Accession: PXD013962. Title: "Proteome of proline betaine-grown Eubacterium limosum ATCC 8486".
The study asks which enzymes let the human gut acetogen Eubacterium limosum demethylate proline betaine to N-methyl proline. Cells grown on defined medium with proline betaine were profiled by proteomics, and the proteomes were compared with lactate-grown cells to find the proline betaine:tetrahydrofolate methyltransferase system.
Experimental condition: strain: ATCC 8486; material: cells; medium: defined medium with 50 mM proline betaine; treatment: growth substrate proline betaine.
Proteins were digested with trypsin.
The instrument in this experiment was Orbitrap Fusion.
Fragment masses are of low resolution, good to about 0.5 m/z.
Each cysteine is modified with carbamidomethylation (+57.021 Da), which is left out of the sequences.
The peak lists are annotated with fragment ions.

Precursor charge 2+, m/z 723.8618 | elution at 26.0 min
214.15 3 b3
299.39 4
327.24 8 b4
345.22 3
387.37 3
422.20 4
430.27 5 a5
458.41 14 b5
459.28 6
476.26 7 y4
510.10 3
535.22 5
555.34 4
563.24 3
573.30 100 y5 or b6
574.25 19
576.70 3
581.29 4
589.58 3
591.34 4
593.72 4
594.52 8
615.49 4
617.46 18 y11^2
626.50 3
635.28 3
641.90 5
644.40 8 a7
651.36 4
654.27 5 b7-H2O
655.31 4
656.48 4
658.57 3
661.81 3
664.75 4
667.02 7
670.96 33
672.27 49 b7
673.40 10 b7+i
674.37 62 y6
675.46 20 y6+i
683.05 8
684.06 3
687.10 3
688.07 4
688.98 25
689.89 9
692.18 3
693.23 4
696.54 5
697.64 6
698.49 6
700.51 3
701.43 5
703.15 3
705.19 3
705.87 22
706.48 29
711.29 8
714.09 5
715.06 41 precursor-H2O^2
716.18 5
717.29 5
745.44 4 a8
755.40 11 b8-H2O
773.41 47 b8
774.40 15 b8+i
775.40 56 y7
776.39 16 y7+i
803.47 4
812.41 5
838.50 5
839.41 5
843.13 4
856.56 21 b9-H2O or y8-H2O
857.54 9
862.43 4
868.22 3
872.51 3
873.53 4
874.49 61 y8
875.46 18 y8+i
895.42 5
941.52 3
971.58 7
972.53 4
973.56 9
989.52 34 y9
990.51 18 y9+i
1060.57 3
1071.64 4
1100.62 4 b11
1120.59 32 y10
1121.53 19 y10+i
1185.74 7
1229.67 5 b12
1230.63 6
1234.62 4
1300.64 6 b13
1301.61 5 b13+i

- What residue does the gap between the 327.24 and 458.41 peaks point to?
  They sit 131.17 apart, and that matches methionine (M) (residue mass 131.04).

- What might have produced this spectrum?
  1. GGVIMDVTTPEEAK (99%)

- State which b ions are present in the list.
  b3, b4, b5, b7, b8, b11, b12 and b13.

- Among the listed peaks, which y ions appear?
  y4, y6, y7, y8, y9, y10 and y11.

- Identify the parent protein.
  Pyridoxal 5'-phosphate synthase subunit PdxS (pdxS, A0ABT5UWK1), residues 15 to 28.